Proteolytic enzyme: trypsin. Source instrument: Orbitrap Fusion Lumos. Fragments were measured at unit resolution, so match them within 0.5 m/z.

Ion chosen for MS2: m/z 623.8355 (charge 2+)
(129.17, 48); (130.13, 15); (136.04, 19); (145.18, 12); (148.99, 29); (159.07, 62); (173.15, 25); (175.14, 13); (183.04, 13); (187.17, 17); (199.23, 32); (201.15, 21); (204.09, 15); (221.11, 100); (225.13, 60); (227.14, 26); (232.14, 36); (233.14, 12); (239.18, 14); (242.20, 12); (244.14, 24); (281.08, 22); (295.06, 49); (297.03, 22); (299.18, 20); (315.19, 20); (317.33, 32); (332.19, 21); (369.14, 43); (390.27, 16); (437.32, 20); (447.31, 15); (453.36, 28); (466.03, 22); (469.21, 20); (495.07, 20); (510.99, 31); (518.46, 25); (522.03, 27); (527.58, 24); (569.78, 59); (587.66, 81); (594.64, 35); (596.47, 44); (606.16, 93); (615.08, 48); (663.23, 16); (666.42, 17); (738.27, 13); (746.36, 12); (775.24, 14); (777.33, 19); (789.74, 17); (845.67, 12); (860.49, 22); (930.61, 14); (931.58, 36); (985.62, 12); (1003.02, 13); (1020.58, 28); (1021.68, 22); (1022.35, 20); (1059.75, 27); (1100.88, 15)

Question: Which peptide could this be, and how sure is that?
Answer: LLDKNSSGDIGK [very strong, 99%]

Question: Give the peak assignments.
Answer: 615.08 [parent-H2O++]; 129.17 [y1-H2O]; 317.33 [y3]; 199.23 [a2]; 510.99 [y10++]; 453.36 [b4-NH3 or y9++]; 1020.58 [y10]; 227.14 [b2]; 1021.68 [y10 isotope]; 332.19 [y7++]; 299.18 [y3-H2O]; 777.33 [y8]; 187.17 [y2-NH3]; 663.23 [y7]; 204.09 [y2]; 930.61 [b9]

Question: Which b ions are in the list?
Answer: b2 and b9.

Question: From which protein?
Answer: SPARC-related modular calcium-binding protein 2 (SMOC2, Q9H3U7), residues 358 to 369.

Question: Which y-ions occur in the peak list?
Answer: y2, y3, y7, y8 and y10.

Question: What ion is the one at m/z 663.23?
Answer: m/z 663.23 is assigned as y7, that is, the last 7 residues (SSGDIGK), charge 1+.